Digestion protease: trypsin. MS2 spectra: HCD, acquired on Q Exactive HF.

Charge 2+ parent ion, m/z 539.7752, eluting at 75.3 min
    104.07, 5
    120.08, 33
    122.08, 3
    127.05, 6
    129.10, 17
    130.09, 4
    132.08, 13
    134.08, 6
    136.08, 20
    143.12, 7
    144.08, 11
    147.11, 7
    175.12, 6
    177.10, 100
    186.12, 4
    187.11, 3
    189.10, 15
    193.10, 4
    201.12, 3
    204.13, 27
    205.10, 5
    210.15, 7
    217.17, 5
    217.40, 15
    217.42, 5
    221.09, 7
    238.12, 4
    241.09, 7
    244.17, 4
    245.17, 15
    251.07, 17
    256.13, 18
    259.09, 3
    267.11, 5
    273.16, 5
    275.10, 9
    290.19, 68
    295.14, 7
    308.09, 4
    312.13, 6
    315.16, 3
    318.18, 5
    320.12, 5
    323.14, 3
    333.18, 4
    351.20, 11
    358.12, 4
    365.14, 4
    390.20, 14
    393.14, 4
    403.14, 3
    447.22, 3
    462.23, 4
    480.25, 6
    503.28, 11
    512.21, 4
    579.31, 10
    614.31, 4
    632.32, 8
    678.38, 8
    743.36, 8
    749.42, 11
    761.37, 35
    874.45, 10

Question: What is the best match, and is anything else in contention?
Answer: [+57.0215]-FLEELGEGK (85%)

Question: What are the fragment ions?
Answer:
177.10 a_1
290.19 a_2
761.37 y_7
120.08 immonium F
204.13 y_2
129.10 y_1-H2O
390.20 y_4
503.28 y_5
874.45 y_8
632.32 y_6
743.36 y_7-H2O
147.11 y_1
318.18 b_2
205.10 b_1
333.18 y_3
186.12 y_2-H2O
614.31 y_6-H2O
130.09 y_1-NH3
259.09 int(EE)
447.22 b_3
187.11 y_2-NH3
315.16 y_3-H2O

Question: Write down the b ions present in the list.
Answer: b1, b2 and b3.